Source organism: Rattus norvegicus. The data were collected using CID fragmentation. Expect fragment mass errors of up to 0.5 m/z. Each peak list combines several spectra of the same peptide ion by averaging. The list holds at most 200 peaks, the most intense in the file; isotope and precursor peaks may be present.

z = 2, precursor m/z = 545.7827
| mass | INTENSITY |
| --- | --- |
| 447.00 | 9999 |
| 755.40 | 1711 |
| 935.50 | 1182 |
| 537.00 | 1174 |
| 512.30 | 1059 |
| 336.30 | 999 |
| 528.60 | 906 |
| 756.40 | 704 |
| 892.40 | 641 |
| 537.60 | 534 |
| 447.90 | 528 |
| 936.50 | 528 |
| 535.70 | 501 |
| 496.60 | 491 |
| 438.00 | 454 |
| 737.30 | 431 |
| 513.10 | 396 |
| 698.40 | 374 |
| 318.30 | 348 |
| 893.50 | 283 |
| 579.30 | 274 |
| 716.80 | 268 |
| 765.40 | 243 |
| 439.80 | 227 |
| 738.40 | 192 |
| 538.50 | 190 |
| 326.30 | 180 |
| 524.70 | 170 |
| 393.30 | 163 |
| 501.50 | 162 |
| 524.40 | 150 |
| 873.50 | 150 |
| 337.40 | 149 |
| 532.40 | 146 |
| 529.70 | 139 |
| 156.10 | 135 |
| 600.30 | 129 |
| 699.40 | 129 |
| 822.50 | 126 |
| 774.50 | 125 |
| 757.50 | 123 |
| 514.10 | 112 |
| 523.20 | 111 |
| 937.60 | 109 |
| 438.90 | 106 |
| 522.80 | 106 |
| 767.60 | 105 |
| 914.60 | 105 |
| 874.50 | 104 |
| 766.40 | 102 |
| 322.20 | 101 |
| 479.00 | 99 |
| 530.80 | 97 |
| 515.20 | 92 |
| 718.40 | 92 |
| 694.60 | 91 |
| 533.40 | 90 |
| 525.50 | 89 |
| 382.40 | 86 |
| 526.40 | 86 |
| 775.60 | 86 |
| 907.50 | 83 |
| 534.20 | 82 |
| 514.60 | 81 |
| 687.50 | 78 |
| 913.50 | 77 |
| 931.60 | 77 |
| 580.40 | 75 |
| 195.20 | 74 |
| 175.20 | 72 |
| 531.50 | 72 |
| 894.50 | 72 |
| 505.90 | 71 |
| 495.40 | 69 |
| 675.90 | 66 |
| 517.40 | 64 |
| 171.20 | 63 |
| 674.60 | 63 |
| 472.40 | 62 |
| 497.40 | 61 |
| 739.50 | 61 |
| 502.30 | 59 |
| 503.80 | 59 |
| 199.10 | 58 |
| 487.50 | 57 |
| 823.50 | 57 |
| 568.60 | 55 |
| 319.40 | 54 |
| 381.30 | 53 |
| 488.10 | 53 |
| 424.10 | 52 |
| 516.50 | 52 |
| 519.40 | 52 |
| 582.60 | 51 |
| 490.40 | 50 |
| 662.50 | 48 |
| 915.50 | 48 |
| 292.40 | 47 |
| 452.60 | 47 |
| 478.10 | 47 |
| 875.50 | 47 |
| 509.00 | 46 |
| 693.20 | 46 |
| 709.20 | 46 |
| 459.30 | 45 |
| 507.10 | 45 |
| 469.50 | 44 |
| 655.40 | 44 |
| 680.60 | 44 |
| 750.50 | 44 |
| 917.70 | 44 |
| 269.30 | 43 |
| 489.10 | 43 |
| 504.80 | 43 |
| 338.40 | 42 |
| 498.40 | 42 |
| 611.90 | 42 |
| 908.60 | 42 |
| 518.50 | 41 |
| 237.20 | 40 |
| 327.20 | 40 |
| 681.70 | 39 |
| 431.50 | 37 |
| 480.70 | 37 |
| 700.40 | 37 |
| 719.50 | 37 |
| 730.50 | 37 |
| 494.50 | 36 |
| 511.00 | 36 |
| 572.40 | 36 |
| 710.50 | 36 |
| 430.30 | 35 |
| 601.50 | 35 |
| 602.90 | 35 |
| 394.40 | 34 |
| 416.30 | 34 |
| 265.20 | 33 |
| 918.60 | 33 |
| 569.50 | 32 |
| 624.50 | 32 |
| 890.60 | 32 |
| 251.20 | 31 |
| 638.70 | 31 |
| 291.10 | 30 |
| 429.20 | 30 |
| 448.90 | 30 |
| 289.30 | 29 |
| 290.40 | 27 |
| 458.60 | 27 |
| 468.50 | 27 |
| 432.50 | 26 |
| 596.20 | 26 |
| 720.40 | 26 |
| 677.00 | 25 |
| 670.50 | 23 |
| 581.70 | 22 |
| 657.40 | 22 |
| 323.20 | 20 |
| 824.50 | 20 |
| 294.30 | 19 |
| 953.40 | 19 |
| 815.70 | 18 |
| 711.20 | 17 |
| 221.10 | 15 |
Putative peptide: VVHGWWGIH
Match confidence: 0.99
Molecular formula: C54H71N15O10 | Monoisotopic mass: 1089.5508 Da | Bond coverage: 6 of 8 | Source protein: Starch-binding domain-containing protein 1 (Stbd1, Q5FVN1) | Position in protein: 325-333 | Species: Rattus norvegicus
Labelled peaks:
| m/z | ion |
|---|---|
| 447.00 | y7++ |
| 755.40 | y6 |
| 935.50 | b8 |
| 537.00 | p-H2O++ |
| 512.30 | y4 |
| 336.30 | b3 |
| 756.40 | y6 M+1 |
| 892.40 | y7 |
| 936.50 | b8 M+1 |
| 698.40 | y5 |
| 318.30 | b3-H2O |
| 893.50 | y7 M+1 |
| 579.30 | b5 |
| 765.40 | b6 |
| 699.40 | y5 M+1 |
| 766.40 | b6 M+1 |
| 580.40 | b5 M+1 |